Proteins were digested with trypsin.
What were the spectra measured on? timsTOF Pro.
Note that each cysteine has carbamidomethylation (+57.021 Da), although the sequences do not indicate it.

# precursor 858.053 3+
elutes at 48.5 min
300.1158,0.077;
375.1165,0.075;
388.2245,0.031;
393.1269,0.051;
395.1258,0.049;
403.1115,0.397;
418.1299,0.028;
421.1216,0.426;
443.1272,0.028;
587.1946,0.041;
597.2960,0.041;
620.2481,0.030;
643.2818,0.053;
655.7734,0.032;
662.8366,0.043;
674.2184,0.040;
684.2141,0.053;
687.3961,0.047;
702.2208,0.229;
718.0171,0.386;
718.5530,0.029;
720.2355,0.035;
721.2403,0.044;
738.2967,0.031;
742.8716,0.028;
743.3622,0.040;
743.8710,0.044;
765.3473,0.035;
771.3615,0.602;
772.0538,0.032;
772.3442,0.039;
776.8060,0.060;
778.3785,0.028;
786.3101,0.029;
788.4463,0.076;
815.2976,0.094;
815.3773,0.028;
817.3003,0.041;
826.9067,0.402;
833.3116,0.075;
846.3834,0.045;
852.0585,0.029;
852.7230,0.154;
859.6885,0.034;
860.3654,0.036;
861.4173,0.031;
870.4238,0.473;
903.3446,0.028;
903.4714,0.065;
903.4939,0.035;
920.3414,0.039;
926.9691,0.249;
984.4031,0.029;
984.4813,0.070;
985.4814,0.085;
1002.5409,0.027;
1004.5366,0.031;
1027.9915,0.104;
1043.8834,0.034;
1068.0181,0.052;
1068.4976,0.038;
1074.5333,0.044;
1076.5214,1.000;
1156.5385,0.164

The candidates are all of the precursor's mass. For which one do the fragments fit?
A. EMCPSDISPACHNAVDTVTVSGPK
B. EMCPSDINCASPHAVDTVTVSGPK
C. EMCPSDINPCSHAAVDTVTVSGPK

A - EMCPSDISPACHNAVDTVTVSGPK.

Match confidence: confident
Peak identities: 388.2245 y4, 687.3961 y7, 788.4463 y8, 903.4714 y9, 1002.5409 y10, 662.8366 y13²⁺, 742.8716 y14²⁺, 778.3785 y15²⁺, 826.9067 y16²⁺, 870.4238 y17²⁺, 926.9691 y18²⁺, 984.4813 y19²⁺, 1027.9915 y20²⁺, 1076.5214 y21²⁺, 718.0171 y21³⁺, 1156.5385 y22²⁺, 771.3615 y22³⁺, 421.1216 b3, 720.2355 b6, 833.3116 b7, 920.3414 b8, 861.4173 y17-H2O²⁺, 1068.0181 y21-NH3²⁺, 403.1115 b3-H2O, 587.1946 b5-H2O, 702.2208 b6-H2O, 815.2976 b7-H2O, 776.8060 b14-H2O²⁺, 984.4031 b18-NH3²⁺, 393.1269 a3, 852.0585 p-H2O³⁺